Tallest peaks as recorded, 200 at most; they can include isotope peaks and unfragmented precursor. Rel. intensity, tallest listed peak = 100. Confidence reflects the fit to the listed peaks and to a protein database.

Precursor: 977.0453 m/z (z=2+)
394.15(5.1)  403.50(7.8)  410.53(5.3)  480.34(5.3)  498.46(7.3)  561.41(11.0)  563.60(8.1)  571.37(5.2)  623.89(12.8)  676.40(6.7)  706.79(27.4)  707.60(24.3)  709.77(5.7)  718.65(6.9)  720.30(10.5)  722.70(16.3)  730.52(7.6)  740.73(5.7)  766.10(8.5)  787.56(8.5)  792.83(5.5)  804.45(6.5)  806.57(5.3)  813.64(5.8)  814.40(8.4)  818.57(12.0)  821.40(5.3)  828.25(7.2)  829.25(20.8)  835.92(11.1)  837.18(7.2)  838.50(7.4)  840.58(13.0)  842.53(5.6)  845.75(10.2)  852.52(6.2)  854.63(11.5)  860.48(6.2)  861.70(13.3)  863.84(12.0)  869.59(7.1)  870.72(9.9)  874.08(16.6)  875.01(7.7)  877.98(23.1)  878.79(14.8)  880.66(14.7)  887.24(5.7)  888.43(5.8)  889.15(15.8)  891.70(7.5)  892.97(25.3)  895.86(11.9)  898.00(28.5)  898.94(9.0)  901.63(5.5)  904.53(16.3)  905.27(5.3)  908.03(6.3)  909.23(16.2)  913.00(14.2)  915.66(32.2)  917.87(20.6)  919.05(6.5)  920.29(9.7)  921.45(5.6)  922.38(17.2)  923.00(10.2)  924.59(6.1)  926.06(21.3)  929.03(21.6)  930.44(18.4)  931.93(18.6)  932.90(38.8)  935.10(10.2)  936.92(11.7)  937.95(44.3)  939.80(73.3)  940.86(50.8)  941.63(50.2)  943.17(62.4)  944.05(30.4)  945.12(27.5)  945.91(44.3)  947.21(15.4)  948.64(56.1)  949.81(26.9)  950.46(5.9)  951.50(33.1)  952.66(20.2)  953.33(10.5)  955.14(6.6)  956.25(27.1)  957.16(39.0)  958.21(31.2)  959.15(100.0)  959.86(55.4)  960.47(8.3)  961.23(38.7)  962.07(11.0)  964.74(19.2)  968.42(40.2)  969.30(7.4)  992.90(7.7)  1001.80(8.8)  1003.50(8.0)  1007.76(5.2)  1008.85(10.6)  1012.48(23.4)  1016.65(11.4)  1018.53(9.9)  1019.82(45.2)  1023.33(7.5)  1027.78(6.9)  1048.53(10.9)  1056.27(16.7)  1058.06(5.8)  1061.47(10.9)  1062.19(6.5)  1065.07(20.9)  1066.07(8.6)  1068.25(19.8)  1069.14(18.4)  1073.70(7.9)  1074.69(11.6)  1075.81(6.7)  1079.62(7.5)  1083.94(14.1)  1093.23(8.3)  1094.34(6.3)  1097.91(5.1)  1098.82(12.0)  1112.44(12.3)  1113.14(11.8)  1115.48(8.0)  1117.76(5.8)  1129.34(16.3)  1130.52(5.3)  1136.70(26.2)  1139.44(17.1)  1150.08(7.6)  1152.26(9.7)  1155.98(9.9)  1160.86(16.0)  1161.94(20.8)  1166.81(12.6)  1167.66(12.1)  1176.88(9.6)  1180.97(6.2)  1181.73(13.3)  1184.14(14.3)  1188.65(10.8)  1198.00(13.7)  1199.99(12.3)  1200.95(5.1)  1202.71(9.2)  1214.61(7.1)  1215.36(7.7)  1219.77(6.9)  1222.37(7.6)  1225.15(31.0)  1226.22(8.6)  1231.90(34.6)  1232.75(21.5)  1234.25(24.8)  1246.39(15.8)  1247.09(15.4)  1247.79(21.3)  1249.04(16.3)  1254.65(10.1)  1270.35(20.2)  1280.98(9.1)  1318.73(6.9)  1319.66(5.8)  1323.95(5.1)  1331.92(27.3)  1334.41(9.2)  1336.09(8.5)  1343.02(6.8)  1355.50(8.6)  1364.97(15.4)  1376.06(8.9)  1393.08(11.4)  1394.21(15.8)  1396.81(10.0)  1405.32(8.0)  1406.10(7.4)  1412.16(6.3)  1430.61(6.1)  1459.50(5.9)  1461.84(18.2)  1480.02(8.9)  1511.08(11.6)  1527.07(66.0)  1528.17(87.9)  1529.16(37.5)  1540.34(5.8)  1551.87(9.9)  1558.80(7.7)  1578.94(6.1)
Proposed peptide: LGGAKPVVASGGGDIISAGQAK - good
Formula: C84H145N25O28
Calculated mass: 1952.0691 Da
Error: +3.6 ppm
Intensity explained: 13%
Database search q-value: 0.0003
Neutral mass: 1952.076 Da
Stretches of unproven order: L1-K5, P6-V8, G13-D14, G19-K22
Fragment assignments: y17 at 1527.07 | y10 at 959.86 | b11 at 937.95 | p-H2O²⁺ at 968.42 | y14 at 1231.90 | y14 13C at 1232.75 | b8 at 722.70 | y13 at 1160.86 | b10 at 880.66 | b14 at 1166.81 | b10-NH3 or y19²⁺ at 863.84 | b16 at 1393.08 | y11 at 1016.65 | y6 at 561.41 | b17 at 1480.02 | y8 at 787.56 | y12 at 1073.70 | y4 at 403.50 | b5-NH3 at 410.53

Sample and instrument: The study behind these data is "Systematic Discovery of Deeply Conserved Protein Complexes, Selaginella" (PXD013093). Sample from Selaginella moellendorffii. Sample details: run type: fraction series; material: green tissue; extract: native protein extract, size exclusion chromatography; fraction: SEC fraction 06. Cleaved with trypsin. Which instrument? Orbitrap Fusion Lumos. Fragments were measured at unit resolution, so match them within 0.5 m/z.